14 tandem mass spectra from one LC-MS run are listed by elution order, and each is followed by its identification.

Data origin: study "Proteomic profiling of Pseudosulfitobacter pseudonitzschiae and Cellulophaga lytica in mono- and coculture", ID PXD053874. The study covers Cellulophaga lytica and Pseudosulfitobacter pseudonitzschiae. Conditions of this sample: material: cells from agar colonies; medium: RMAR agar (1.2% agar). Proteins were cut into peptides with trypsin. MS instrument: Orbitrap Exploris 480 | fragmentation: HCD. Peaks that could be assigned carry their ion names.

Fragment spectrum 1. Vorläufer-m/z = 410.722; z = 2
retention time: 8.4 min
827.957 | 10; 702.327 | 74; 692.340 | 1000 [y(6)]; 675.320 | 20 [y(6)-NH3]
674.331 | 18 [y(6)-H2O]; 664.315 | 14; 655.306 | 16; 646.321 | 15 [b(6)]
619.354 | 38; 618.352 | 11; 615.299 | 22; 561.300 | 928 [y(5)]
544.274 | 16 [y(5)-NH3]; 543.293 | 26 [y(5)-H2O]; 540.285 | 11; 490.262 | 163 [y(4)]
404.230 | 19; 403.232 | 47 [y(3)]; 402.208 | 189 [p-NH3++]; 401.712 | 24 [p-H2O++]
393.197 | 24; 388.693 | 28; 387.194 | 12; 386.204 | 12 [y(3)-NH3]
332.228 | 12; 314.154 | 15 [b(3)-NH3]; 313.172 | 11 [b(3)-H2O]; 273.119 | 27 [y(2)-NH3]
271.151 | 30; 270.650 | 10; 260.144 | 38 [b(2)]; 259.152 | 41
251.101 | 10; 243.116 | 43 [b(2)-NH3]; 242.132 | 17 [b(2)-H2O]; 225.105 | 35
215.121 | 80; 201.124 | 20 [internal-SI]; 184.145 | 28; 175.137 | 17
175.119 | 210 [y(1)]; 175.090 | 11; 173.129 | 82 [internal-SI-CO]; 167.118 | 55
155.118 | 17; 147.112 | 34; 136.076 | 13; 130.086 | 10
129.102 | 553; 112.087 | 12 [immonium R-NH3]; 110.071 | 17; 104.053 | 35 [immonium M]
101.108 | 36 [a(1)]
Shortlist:
1. KMASIDR, near certain, 99%

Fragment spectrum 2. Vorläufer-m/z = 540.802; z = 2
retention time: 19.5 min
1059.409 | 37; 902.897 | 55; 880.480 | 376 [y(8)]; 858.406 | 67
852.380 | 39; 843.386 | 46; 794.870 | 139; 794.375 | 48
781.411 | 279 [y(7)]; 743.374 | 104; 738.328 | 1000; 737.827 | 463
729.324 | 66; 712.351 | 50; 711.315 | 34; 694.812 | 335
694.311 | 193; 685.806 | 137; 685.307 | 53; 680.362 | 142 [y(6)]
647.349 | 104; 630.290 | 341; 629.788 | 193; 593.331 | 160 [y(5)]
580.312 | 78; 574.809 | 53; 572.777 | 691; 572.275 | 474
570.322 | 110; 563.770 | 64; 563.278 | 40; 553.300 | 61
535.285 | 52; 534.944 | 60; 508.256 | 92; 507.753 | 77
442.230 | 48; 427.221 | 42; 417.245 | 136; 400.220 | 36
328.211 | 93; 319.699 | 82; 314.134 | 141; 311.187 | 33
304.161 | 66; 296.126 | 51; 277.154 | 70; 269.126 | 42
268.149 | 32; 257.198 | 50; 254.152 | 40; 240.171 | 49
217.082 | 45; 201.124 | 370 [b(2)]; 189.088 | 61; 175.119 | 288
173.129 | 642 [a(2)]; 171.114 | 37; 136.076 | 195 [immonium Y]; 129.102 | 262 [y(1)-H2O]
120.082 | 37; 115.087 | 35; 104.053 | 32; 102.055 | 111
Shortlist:
1. SIVTSPSYVK, very likely, 90%
Probably co-isolated: KKPTDLSEDERDYYLER, 4+, precursor 540.02. Ions: y(1) 175.12, b(2) 257.20, y(2) 304.16, y(3) 417.25, b(5) 570.32, y(4) 580.31, y(5) 743.37, y(6) 858.41

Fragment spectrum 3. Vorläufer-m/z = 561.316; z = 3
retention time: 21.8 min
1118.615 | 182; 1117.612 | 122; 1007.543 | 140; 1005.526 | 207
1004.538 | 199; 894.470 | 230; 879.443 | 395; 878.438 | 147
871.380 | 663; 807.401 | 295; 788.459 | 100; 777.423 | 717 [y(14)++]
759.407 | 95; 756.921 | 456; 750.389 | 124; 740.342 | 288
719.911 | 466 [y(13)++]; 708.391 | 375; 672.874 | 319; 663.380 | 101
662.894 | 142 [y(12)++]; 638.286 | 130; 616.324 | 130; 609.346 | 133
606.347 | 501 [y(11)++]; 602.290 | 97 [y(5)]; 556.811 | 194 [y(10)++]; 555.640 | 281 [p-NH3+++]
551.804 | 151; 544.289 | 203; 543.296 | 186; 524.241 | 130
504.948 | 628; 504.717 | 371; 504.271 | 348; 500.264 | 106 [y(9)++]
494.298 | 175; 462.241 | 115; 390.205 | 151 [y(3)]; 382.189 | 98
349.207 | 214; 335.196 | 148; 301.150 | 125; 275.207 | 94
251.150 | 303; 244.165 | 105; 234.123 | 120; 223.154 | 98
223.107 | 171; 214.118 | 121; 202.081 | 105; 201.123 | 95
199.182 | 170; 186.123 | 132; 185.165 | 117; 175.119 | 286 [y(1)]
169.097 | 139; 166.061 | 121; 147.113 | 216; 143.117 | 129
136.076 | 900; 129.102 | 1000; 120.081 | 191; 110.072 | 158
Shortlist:
1. KDNIVLAGLRPDSQR, near certain, 99%

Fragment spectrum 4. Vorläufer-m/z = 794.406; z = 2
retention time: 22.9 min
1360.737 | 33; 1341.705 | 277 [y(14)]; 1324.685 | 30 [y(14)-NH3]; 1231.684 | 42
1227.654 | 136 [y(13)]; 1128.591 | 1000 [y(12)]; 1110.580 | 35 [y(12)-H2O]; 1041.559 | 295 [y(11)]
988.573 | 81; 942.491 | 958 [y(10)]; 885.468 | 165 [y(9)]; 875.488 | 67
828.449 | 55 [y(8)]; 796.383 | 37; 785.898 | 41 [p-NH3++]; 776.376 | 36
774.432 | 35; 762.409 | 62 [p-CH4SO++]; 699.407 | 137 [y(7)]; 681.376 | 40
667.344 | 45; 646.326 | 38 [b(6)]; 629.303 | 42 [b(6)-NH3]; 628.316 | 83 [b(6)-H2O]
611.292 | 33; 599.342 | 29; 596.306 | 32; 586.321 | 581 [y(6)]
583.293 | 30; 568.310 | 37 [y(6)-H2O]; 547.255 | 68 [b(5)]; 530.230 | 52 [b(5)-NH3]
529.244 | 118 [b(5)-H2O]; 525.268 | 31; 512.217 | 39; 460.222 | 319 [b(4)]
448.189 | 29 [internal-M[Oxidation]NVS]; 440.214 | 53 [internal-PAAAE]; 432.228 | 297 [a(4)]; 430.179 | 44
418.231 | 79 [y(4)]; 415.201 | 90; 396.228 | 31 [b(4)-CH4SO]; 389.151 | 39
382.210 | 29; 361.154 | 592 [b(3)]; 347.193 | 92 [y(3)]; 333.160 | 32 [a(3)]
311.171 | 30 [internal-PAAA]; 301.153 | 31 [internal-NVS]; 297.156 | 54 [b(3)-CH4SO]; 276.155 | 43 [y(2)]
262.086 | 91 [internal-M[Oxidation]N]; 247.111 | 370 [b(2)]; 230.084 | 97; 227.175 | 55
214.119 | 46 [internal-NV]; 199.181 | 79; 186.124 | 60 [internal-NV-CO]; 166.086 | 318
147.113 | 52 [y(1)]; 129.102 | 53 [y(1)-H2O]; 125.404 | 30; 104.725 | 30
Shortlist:
1. VM[Oxidation]NVSVGGELPAAAEK, near certain, 99%

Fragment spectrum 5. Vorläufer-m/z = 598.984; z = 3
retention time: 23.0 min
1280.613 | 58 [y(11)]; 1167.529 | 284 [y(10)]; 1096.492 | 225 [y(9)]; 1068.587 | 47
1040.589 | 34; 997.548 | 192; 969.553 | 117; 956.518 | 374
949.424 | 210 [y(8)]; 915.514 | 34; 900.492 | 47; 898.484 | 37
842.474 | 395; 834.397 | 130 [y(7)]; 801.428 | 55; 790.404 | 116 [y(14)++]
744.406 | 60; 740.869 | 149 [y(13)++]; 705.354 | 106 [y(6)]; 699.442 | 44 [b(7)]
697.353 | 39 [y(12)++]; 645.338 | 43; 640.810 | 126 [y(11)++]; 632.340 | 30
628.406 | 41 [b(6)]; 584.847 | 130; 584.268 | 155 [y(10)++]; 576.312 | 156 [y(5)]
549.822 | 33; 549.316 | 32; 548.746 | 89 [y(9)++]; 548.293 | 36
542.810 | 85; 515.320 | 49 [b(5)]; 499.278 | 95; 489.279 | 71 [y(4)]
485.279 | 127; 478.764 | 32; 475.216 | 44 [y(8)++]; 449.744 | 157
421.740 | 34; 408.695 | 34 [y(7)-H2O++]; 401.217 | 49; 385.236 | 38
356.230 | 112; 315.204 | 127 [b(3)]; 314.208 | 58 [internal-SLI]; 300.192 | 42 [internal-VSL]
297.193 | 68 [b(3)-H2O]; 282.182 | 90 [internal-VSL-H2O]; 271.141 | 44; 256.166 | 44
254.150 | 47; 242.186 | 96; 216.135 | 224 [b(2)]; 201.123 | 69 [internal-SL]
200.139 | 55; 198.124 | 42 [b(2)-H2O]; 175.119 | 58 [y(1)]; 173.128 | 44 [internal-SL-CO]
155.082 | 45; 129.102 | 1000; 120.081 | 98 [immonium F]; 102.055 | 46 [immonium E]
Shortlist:
1. SKVSLIAFDEESGKER, very likely, 90%

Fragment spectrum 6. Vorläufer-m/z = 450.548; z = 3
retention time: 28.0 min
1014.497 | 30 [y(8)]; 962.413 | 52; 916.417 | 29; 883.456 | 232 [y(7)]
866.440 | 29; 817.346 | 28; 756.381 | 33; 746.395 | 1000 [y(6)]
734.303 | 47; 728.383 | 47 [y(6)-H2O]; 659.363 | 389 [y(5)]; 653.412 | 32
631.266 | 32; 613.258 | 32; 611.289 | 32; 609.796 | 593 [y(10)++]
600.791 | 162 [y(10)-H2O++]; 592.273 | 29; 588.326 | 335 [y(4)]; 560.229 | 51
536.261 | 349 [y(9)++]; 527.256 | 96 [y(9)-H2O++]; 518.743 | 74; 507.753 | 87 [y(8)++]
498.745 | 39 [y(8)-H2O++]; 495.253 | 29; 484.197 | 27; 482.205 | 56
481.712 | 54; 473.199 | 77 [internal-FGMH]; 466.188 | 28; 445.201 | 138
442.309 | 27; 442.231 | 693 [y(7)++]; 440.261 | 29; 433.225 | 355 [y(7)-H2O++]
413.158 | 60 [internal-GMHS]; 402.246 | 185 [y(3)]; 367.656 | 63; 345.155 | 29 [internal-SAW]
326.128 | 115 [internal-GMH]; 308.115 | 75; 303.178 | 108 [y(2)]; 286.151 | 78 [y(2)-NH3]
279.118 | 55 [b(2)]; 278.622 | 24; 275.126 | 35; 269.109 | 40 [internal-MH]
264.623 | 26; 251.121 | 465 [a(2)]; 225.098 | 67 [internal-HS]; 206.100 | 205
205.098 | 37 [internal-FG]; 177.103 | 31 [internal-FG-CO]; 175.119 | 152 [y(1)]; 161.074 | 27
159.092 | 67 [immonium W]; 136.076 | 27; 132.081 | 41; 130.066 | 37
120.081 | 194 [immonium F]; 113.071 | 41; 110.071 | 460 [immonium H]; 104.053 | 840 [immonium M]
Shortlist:
1. MFGMHSAWVQR, near certain, 99%

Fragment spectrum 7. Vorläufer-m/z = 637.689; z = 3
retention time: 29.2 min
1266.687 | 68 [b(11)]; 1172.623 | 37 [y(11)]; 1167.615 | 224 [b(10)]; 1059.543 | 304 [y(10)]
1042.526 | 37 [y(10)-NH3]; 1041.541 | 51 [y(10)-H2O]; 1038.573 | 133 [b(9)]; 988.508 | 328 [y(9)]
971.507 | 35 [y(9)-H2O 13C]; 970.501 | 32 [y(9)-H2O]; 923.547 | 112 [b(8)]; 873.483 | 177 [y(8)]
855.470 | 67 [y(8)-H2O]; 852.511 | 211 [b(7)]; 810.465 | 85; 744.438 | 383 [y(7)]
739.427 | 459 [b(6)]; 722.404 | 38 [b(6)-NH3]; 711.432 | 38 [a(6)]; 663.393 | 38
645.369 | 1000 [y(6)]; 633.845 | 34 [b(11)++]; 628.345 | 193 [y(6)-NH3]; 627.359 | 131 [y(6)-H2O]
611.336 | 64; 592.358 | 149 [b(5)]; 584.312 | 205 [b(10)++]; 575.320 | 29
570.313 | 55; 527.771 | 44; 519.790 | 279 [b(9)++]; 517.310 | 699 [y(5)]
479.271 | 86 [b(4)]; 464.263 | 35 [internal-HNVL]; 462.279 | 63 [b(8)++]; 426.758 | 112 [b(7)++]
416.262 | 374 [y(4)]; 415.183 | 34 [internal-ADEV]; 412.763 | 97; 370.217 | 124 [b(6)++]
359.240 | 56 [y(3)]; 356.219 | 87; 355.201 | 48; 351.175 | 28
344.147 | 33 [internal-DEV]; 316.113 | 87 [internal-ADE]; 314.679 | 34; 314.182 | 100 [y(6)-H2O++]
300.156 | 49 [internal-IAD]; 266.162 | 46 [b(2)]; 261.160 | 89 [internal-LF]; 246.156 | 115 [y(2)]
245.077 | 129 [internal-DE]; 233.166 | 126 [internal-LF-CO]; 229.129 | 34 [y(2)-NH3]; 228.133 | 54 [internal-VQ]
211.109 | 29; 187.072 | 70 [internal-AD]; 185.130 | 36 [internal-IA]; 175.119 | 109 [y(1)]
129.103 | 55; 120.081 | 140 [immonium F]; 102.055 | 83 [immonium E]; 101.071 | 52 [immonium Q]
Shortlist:
1. KHNVLFIADEVQTGIAR, near certain, 99%

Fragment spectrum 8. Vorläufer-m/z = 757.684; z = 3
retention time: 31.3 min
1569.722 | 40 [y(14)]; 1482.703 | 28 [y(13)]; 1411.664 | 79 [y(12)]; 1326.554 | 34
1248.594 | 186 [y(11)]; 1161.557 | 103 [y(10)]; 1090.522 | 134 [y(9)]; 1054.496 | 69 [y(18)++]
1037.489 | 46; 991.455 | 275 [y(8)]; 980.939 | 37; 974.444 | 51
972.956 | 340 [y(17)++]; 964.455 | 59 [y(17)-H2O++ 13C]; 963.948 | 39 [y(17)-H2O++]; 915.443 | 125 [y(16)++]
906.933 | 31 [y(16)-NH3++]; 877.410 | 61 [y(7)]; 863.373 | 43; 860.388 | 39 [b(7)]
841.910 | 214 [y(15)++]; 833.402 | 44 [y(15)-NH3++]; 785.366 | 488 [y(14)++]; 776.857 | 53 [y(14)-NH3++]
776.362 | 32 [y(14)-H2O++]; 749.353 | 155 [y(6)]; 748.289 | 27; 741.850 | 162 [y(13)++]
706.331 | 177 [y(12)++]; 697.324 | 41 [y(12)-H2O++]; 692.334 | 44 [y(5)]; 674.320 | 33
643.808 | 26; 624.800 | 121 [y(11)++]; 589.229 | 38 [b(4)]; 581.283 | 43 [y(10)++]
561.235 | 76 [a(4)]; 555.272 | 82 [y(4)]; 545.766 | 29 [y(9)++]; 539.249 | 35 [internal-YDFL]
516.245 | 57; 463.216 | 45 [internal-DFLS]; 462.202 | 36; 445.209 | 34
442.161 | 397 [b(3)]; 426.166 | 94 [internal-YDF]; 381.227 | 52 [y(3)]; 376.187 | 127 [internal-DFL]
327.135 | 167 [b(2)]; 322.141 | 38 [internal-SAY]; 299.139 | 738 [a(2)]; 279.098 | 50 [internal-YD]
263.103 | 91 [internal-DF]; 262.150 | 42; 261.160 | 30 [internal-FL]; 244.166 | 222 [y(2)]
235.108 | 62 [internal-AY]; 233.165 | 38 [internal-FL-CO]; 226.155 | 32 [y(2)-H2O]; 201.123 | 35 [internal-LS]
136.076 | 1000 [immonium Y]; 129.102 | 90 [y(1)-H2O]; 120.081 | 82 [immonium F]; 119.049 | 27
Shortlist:
1. YYDFLSAYSAVNQGHC[+71.0371]HPK, very likely, 90%

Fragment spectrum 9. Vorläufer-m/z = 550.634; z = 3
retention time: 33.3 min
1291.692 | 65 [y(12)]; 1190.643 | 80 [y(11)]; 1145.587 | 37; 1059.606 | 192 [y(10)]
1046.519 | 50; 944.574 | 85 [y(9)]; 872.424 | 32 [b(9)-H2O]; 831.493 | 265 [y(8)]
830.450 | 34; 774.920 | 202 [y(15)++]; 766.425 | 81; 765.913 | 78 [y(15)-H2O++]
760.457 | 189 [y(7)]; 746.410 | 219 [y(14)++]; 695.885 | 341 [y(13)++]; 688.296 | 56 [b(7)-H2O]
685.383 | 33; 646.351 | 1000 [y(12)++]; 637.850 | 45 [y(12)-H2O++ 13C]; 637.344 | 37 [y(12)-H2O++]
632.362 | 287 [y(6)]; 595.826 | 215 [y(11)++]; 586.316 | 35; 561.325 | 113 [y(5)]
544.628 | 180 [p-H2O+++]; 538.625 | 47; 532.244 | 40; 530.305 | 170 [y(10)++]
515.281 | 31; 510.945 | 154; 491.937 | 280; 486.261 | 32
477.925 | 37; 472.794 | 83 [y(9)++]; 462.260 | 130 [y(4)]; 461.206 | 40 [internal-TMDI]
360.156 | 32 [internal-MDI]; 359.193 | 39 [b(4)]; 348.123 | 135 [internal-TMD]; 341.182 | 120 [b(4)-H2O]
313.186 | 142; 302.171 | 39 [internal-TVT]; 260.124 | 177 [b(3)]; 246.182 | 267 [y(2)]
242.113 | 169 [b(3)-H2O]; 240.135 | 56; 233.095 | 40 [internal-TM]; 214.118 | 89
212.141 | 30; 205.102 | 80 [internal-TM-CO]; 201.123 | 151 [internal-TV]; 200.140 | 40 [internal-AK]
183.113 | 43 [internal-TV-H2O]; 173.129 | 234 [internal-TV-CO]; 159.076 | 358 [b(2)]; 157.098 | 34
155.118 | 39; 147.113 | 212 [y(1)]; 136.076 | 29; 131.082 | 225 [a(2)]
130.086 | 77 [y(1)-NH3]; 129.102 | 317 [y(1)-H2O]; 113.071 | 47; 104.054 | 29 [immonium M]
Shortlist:
1. TGTVTMDIAKAVSEVK, near certain, 99%

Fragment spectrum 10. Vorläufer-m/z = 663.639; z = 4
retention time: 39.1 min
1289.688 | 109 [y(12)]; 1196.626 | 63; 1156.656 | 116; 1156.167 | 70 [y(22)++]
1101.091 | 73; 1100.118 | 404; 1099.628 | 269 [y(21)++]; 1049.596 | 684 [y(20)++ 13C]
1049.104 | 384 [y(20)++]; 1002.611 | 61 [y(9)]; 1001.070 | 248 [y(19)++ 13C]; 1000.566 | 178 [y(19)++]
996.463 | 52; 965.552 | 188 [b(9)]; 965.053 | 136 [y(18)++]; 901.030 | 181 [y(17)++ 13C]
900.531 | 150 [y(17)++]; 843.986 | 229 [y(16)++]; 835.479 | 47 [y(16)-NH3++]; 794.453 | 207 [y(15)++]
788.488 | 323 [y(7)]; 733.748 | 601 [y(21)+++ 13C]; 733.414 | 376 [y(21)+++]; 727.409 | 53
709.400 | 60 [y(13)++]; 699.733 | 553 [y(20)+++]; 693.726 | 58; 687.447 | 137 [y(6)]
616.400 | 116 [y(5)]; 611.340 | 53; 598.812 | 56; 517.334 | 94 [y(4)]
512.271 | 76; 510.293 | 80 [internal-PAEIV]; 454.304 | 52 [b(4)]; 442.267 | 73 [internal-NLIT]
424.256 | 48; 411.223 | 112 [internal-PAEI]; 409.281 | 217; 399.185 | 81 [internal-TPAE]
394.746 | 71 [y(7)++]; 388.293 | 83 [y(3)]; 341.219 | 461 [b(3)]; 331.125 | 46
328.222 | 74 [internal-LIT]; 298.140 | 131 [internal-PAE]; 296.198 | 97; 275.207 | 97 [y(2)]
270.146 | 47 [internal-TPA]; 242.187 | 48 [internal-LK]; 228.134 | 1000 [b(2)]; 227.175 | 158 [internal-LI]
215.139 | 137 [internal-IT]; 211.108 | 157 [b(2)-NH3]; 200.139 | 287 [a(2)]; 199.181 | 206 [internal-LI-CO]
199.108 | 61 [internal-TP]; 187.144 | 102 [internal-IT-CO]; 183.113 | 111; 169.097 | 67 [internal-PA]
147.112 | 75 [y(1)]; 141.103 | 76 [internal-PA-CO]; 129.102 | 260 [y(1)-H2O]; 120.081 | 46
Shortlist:
1. INLITPAEIVGLKGDDTLTAVEIKK, near certain, 99%

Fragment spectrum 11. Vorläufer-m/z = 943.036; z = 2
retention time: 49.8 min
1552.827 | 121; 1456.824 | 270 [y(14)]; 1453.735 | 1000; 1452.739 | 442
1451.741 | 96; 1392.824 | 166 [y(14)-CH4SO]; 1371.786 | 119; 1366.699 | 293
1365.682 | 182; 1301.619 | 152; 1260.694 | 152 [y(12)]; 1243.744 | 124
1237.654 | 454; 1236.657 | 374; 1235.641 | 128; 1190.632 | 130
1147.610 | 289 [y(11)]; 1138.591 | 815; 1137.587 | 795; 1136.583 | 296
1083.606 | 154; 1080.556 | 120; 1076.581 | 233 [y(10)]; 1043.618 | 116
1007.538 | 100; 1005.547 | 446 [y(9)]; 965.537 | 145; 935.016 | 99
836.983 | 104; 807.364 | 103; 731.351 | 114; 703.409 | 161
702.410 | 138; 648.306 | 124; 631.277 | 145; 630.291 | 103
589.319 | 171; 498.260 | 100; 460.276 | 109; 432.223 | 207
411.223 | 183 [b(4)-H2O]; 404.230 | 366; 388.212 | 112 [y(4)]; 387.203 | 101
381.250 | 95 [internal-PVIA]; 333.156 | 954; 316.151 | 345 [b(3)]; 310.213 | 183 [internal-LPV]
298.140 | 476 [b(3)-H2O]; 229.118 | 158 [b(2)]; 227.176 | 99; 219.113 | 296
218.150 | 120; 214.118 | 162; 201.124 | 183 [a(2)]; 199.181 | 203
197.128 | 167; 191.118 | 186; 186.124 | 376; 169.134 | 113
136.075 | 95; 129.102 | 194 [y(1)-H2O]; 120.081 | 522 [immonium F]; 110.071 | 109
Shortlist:
1. DLSLPVIAAPM[Oxidation]FLISGPK, very likely, 90%
Probably co-isolated: FANVSEVGDYVLEEIAK, 2+, precursor 941.98. Ions: y(2) 218.15, b(2) 219.11, b(3) 333.16, b(4) 432.22, y(4) 460.28, y(5) 589.32, y(10) 1136.58

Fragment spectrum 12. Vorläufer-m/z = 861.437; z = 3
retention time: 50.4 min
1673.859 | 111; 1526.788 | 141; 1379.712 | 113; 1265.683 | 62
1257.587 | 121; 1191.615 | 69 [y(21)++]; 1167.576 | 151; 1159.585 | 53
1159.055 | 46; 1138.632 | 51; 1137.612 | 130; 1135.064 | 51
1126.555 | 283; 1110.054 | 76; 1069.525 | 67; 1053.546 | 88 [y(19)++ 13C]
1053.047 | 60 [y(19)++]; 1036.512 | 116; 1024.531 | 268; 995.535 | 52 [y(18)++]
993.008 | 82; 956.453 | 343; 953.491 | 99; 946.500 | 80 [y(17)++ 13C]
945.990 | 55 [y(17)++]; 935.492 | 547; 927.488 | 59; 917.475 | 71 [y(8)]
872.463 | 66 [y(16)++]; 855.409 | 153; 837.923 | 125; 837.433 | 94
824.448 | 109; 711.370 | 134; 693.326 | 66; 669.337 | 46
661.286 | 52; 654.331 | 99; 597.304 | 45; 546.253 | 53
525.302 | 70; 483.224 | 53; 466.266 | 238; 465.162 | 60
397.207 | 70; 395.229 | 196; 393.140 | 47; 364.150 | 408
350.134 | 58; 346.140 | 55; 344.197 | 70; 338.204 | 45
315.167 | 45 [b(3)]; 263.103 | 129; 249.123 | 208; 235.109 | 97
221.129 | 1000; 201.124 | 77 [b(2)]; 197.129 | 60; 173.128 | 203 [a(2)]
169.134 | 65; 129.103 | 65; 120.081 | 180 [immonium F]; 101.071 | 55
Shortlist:
1. SINYDVFAVALEETLNGNEKISR, very likely, 90%
Probably co-isolated: TFDFSDPVFFNQIAELGEKYSK, 3+, precursor 861.42. Ions: b(2) 249.12, b(3) 364.15, y(3) 397.21, y(4) 525.30, y(6) 711.37, y(7) 824.45, y(8) 953.49, y(9) 1024.53, y(10) 1137.61, y(12) 1379.71, y(13) 1526.79, y(14) 1673.86

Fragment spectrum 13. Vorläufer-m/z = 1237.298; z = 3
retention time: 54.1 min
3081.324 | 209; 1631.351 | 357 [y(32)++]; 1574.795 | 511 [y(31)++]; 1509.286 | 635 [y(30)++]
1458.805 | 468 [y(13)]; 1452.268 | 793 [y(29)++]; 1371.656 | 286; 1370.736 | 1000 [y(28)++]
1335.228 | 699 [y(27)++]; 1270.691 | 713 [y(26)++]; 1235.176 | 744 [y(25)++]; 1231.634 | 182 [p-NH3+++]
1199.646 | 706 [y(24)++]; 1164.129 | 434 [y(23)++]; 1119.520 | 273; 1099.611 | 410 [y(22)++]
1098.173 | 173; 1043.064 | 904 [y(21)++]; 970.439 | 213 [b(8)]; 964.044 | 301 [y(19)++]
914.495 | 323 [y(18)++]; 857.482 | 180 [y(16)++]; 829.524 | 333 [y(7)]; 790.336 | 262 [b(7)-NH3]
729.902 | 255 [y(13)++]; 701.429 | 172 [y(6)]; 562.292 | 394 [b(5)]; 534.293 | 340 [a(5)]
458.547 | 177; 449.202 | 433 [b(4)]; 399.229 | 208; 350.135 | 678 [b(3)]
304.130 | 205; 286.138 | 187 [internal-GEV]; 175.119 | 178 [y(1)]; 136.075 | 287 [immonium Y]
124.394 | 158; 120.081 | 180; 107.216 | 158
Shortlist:
1. YGEVLMNYAEAAAEIGTVGGAAITQADVDKSINVLR, near certain, 99%

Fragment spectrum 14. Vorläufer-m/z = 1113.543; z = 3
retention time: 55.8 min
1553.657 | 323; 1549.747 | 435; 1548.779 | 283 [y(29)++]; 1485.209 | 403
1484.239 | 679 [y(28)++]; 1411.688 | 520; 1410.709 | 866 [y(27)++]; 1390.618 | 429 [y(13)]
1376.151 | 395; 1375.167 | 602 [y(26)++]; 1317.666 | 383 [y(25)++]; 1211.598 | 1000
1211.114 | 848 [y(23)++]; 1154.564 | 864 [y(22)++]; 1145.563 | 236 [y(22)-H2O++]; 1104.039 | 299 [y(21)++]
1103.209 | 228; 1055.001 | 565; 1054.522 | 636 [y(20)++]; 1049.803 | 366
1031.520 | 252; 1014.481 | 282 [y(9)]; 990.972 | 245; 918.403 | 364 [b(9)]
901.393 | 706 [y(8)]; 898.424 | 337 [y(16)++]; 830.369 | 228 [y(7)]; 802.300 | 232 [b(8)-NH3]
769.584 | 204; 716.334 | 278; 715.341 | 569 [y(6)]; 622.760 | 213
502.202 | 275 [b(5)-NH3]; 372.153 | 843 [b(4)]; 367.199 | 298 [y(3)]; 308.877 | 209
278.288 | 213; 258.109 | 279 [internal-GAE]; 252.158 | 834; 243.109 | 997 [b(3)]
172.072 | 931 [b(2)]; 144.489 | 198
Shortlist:
1. NGAEFADNVITVGALANKYGSTMLADFSNYGK, near certain, 99%